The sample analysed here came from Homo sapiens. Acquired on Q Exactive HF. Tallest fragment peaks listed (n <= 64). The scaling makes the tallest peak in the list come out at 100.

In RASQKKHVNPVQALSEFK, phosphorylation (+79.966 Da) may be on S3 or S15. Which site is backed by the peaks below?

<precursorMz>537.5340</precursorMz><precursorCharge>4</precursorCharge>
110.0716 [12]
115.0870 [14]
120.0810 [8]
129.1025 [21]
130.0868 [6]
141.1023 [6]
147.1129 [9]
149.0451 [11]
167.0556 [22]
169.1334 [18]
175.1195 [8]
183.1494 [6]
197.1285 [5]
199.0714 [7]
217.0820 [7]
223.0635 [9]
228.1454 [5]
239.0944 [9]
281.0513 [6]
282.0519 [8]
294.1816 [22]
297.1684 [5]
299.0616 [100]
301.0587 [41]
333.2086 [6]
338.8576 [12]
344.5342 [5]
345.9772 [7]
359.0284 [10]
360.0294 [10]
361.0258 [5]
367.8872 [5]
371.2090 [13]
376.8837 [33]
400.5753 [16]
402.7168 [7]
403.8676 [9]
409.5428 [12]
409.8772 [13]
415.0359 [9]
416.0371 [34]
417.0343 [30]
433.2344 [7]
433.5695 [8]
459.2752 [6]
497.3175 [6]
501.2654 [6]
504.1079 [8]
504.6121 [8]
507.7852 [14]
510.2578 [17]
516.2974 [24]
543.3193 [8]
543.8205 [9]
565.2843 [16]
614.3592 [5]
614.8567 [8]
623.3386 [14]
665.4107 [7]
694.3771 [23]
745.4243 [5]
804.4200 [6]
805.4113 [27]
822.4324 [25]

y4 at 510.2578, y6 at 694.3771 and y7 at 822.4324: consistent with S3, not with S15. The modified residue is S3: RAS[+79.9663]QKKHVNPVQALSEFK.

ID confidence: confident, 99%
Labelled peaks: 110.0716 -> imm H | 120.0810 -> imm F | 129.1025 -> y1-H2O | 130.0868 -> y1-NH3 | 147.1129 -> y1 | 228.1454 -> b2 | 294.1816 -> y2 | 297.1684 -> b3-H3PO4 | 402.7168 -> y7-H2O^2 | 409.5428 -> b10^3 | 409.8772 -> b10^3 13C | 459.2752 -> b8-H3PO4^2 | 501.2654 -> y9-NH3^2 | 510.2578 -> y4 | 516.2974 -> b9-H3PO4^2 | 565.2843 -> b9^2 | 614.3592 -> b11-H3PO4^2 | 614.8567 -> b11-H3PO4^2 13C | 623.3386 -> y5 | 694.3771 -> y6 | 804.4200 -> y7-H2O | 805.4113 -> y7-NH3 | 822.4324 -> y7